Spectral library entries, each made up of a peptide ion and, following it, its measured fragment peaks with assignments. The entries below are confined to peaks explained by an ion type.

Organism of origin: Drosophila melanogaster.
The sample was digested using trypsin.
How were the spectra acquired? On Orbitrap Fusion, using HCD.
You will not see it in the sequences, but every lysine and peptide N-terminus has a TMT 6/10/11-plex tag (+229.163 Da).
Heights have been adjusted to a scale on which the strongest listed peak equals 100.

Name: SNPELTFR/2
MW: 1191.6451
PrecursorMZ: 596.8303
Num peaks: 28
120.081 24 immonium F
158.093 15 y1-NH3
175.119 66 y1
221.129 15 internal-TF-CO
227.103 14 internal-PE
230.171 55 whole tag
249.124 9 internal-TF
289.208 13 a1
305.161 26 y2-NH3
317.203 30 b1
322.188 12 y2
340.187 10 internal-PEL
403.251 18 a2
406.209 11 y3-NH3
413.235 7 b2-H2O
431.246 82 b2
536.320 42 y4
587.826 15 precursor-H2O++
629.347 23 a4
657.342 100 b4
742.432 14 a5
745.389 7 y6-NH3
762.416 45 y6
770.427 45 b5
853.464 19 b6-H2O
859.434 11 y7-NH3
871.475 29 b6
876.460 18 y7
P(correct): 0.99